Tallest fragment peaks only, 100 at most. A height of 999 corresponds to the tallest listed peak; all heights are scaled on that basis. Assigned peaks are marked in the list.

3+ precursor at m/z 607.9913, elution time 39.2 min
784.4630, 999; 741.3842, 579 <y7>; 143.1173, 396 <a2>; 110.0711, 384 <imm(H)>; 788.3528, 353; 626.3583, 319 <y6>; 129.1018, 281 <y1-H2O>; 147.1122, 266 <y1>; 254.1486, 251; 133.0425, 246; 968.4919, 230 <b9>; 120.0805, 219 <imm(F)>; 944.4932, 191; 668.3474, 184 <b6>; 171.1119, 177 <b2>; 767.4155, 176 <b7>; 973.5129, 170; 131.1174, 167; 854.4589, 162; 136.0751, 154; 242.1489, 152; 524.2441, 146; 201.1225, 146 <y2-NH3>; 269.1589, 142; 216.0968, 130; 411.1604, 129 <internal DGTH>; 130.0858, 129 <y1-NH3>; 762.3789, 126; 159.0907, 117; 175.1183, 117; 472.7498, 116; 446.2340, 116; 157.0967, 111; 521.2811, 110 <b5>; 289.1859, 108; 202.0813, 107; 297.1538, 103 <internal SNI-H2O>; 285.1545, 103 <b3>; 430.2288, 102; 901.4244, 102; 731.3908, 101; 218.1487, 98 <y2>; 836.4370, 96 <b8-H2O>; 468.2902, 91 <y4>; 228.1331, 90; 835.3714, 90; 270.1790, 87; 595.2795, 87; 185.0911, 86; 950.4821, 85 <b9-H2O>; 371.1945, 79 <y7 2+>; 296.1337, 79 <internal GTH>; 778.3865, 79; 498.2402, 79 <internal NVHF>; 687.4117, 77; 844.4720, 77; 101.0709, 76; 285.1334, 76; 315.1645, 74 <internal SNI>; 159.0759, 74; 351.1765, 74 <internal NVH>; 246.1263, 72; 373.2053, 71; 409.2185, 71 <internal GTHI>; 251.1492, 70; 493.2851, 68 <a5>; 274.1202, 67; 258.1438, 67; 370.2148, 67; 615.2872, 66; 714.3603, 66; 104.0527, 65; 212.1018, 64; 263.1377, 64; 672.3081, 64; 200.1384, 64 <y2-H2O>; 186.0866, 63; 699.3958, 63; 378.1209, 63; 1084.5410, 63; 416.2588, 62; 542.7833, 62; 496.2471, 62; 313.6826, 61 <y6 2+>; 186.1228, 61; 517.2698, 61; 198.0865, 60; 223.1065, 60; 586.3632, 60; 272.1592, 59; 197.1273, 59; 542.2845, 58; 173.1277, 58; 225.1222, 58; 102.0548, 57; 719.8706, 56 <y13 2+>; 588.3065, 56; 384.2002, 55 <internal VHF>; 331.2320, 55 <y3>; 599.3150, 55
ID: GLNVHFVSNIDGTHIAK (prob. 99%)
Modifications: none
Theoretical neutral mass: 1820.9533 Da
Error: -0.7 ppm
Explained intensity: 41%
Bonds covered: 13 of 16
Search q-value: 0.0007
Observed mass: 1820.952 Da
Residues whose order the peaks leave open: G1-L2, S8-N9, G12-T13

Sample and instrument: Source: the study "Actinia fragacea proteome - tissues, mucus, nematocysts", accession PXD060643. Organism: Actinia fragacea. Recorded for this sample: extract: SDT buffer protein extract, trypsin digest. Proteins were cut into peptides with trypsin. Instrument: Q Exactive HF (fragmentation by HCD).